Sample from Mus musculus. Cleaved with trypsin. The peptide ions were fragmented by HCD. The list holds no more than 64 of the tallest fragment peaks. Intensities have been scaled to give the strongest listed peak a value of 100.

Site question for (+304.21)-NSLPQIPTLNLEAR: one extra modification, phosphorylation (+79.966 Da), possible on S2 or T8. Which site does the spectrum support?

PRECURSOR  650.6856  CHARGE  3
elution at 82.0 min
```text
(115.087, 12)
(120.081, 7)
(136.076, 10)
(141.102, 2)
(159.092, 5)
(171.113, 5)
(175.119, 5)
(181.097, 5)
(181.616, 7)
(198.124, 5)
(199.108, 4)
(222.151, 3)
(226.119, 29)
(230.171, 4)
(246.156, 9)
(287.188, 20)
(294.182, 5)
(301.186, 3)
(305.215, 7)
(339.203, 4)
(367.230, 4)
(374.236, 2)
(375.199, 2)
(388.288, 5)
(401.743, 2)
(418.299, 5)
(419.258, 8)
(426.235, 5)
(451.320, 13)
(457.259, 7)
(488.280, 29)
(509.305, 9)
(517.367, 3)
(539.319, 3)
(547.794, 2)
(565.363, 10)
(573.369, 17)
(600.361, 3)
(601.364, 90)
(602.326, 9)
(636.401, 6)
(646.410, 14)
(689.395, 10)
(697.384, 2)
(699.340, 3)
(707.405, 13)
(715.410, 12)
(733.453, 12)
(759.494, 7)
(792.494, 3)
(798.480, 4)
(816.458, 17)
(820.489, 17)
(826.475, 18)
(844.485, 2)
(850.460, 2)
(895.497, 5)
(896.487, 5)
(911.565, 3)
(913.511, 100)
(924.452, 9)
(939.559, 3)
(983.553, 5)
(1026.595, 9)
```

When tested against y7 at 816.458, y8 at 913.511 and b5 at 924.452, the placement at S2 holds and the placement at T8 does not. The answer is S2, corresponding to (+304.21)-NS(+79.97)LPQIPTLNLEAR.

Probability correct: 99%
Annotation: 175.119 y1, 246.156 y2, 375.199 y3, 488.280 y4, 602.326 y5, 715.410 y6, 816.458 y7, 913.511 y8, 457.259 y8^2, 1026.595 y9, 419.258 b1, 699.340 b3, 924.452 b5, 895.497 y8-H2O, 896.487 y8-NH3, 601.364 b3-H3PO4, 826.475 b5-H3PO4, 939.559 b6-H3PO4, 171.113 internal-PT-CO, 181.097 internal-PT-H2O, 198.124 internal-PQ-CO, 199.108 internal-PT, 226.119 internal-PQ, 339.203 internal-LPQ, 426.235 internal-PTLN, 539.319 internal-PTLNL, 305.215 whole tag